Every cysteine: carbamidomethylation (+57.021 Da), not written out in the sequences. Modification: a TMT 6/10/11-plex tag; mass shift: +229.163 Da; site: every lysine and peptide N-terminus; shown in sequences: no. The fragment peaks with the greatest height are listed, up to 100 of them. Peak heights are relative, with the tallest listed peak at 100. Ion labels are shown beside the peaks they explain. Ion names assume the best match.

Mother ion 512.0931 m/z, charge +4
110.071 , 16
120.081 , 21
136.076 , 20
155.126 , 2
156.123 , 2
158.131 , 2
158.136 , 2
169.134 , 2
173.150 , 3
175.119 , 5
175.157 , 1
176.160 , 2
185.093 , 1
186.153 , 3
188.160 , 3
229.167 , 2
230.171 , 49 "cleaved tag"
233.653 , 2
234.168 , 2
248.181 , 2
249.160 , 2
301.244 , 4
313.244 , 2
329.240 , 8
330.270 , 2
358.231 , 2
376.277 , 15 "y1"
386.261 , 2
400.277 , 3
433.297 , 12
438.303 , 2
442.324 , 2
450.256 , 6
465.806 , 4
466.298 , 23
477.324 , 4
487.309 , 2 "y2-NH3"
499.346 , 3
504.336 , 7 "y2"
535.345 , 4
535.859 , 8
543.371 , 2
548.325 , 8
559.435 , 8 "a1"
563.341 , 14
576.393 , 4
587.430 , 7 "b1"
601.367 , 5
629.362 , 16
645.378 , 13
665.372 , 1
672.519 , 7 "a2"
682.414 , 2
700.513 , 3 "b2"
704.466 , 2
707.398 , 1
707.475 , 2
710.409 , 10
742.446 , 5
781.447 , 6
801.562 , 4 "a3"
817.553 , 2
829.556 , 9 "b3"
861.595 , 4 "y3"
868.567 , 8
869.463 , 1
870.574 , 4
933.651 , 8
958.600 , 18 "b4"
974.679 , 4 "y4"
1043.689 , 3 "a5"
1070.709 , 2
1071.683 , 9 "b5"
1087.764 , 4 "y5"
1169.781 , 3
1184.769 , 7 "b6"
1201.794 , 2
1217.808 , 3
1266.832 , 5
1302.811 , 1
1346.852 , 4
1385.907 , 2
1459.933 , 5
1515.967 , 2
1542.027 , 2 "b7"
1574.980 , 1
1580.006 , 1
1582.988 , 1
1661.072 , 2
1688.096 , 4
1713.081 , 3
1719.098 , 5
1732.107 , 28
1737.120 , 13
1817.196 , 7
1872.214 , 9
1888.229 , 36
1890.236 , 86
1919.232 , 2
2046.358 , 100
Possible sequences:
* KIEEILKQK (90%)
Calculated mass: 2044.3431 Da | Error: +0.1 ppm | Intensity explained: 20% | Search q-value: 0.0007 | Protein match: Protein TASOR (TASOR, Q9UK61) | Location: 1031-1039 | Organism: Homo sapiens | Precursor neutral mass: 2044.343 Da

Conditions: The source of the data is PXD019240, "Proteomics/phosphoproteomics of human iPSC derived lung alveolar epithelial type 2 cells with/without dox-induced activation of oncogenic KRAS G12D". Biological source: Homo sapiens. Sample conditions: strain: iPSC line with NKX2-1 GFP and SFTPC tdTomato reporters; material: iPSC-derived alveolar epithelial type 2 cells; genotype: doxycycline-inducible KRAS G12D in AAVS1; extract: whole proteome; tmt mix: doxycycline vs vehicle. The protease used was trypsin. Instrument used: Q Exactive HF-X. Note that fragments of known charge are reported as if singly charged.